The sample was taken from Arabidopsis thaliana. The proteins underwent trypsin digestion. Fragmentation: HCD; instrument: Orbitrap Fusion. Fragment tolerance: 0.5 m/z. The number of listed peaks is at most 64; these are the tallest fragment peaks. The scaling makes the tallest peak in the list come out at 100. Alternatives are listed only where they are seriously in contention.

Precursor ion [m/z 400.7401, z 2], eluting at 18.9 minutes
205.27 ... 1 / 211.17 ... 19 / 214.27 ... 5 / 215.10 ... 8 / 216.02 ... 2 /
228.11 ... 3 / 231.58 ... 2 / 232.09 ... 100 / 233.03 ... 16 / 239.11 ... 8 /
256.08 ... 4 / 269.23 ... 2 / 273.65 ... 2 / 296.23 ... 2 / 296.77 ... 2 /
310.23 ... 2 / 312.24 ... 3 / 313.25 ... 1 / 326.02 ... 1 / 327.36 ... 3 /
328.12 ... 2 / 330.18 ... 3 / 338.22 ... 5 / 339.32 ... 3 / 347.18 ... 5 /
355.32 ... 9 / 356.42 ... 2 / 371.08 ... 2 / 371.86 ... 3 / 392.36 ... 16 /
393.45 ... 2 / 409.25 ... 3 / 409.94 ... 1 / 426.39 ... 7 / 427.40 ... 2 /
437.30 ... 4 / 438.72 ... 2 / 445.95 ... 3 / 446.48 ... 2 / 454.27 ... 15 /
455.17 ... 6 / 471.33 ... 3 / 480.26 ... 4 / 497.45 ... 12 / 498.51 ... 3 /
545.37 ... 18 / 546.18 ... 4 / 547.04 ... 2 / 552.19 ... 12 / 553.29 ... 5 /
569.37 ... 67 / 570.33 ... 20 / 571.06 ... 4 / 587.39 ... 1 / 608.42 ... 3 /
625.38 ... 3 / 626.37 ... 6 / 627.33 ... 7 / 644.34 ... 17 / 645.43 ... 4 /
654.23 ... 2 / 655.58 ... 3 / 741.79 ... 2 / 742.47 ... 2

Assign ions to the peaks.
{"y2+ +GR": 232.09, "y3+ +D": 347.18, "y5+ +VV": 545.37, "y6+ +V": 644.34, "b3+ +RVV": 355.32, "b4+ +V": 454.27, "b5+ +D": 569.37, "y2-NH3+": 215.10, "y3-NH3+": 330.18, "y6-NH3+": 627.33, "b2-NH3+": 239.11, "b3-NH3+": 338.22, "b4-NH3+": 437.30, "b6-H2O+": 608.42, "a2+": 228.11, "a3+": 327.36, "b3+ M+1": 356.42, "b4+ M+1": 455.17, "y5+ M+1": 546.18, "b5+ M+1": 570.33, "y6+ M+1": 645.43}

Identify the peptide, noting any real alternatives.
RVVVDGR
ID confidence: 0.99

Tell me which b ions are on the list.
b3, b4 and b5.

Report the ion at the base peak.
m/z 232.09 is identified as y2+, representing the last 2 residues (GR), charge 1+.